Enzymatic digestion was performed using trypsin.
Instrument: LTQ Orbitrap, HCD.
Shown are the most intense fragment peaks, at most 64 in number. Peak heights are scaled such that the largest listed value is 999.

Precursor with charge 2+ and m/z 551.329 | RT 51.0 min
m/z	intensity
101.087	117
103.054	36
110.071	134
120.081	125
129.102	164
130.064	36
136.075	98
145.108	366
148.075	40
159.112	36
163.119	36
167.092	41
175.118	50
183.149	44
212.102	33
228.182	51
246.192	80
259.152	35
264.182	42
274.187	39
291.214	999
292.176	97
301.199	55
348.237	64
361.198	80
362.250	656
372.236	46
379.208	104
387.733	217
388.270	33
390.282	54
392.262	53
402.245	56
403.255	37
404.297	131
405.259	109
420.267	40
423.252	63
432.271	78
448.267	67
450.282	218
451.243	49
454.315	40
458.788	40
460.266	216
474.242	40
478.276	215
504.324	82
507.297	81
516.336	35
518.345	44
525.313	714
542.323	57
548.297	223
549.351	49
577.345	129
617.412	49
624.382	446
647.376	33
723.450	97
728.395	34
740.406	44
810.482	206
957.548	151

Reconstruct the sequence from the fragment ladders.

For precursor m/z 551.329 and charge 2+: neutral mass 1100.643 Da.

Reading from the C-terminal end, the y series starts at water plus a proton (19.018):
y1 291.214: +272.196 = K(+144.10)
y2 362.250: +71.036 = A
y3 525.313: +163.063 = Y
y4 624.382: +99.069 = V
y5 723.450: +99.068 = V
y6 810.482: +87.032 = S
Difference between MH+ and the last y ion: 291.17 = F with the terminal +144.10

Here is the b series, read from the N-terminus and starting from a proton (1.007):
b1 292.176: +291.169 = F with the terminal +144.10
b2 379.208: +87.032 = S
b3 478.276: +99.068 = V
b4 577.345: +99.069 = V
b5 740.406: +163.061 = Y
Interval from the last b ion to the full peptide (MH+ less H2O): 343.23 = a gap consistent with A + K(+144.10)

The matched sequence, [iTRAQ4plex]-FSVVYAK[iTRAQ4plex], has a theoretical mass of 1100.647 Da.

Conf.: very high
Assignments: y1+ +K[iTRAQ4plex] = 291.21; y2+ +A = 362.25; y3+ +Y = 525.31; y4+ +V = 624.38; y5+ +V = 723.45; y6+ +S = 810.48; b1+ +[iTRAQ4plex]-F = 292.18; b2+ +S = 379.21; b3+ +V = 478.28; b4+ +V = 577.35; b5+ +Y = 740.41; y1-NH3+ = 274.19; b2-H2O+ = 361.20; b3-H2O+ = 460.27; a1+ = 264.18; a3+ = 450.28; a4+ = 549.35; parent-H2O++ = 542.32; immonium F = 120.08; immonium Y = 136.08; tag ion = 145.11